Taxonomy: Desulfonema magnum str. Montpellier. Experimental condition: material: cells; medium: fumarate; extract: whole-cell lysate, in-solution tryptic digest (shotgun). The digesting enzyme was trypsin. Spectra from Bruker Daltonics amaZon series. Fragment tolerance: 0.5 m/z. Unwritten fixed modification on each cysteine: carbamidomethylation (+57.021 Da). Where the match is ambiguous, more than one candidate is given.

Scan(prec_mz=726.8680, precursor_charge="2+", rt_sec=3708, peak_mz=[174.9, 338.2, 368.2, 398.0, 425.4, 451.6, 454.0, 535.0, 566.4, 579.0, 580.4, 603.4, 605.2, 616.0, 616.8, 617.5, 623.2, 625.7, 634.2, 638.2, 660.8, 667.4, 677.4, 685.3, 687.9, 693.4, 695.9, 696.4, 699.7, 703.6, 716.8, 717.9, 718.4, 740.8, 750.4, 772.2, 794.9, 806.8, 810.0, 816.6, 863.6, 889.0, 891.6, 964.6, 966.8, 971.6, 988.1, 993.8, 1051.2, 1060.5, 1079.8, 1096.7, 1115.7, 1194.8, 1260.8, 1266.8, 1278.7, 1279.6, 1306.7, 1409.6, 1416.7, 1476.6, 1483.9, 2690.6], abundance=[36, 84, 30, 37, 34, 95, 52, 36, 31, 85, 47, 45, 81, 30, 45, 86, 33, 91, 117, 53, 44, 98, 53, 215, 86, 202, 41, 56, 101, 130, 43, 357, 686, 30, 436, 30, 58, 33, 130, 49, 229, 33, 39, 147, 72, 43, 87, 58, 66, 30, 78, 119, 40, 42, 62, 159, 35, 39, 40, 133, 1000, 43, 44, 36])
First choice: VSGTGSTLGNQLYR
Match probability: 99%
PTMs: none; Error: -10.6 ppm; Source protein: Uncharacterized protein (dnm_051260, A0A975BP53); Position in protein: 200-213; Residues the ladder does not order: T4-S6, N10-Q11
Annotation: 338.2 = y2 | 451.6 = y3 | 605.2 = y11^2 | 634.2 = y12^2 | 677.4 = y13^2 | 685.3 = b8-H2O | 693.4 = y5 | 703.6 = b8 | 717.9 = precursor-H2O^2 | 750.4 = y6 | 863.6 = y7 | 964.6 = y8 | 1115.7 = b12 | 1260.8 = b13-H2O | 1266.8 = y12 | 1278.7 = b13